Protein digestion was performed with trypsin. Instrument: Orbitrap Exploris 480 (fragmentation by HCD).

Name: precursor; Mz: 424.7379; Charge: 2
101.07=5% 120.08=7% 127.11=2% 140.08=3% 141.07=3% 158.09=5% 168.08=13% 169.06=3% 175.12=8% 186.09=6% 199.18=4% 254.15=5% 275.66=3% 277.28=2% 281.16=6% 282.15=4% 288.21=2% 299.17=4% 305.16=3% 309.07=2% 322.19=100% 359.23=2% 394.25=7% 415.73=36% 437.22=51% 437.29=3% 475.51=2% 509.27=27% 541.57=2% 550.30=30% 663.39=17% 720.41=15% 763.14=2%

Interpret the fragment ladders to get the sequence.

With m/z 424.7379 and charge 2+, the precursor has a neutral mass of 847.461 Da.

y series, reading in from the C-terminus, initial value water plus a proton (19.018):
y1 175.12: +156.10 = R
y2 322.19: +147.07 = F
y3 437.22: +115.03 = D
y4 550.30: +113.08 = L/I
y5 663.39: +113.09 = L/I
y6 720.41: +57.02 = G
MH+ minus the last y ion: 128.06 = Q

We read the b series from the N-terminus, starting from a proton (1.007):
b2 186.09: +185.08 = a gap (could be A + N, or G + Q, in either order)
b3 299.17: +113.08 = L/I

The peptide assignment is QGLLDFR, for which the calculated mass is 847.455 Da. The mass differences alone cannot distinguish L from I.

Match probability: 0.99
Labelled peaks: 101.07 (a1), 120.08 (imm F), 158.09 (a2), 168.08 (b2-H2O), 169.06 (b2-NH3), 175.12 (y1), 186.09 (b2), 275.66 (y4++), 281.16 (b3-H2O), 282.15 (b3-NH3), 299.17 (b3), 305.16 (y2-NH3), 322.19 (y2), 394.25 (b4-H2O), 415.73 (precursor-H2O++), 437.22 (y3), 509.27 (b5-H2O), 550.30 (y4), 663.39 (y5), 720.41 (y6)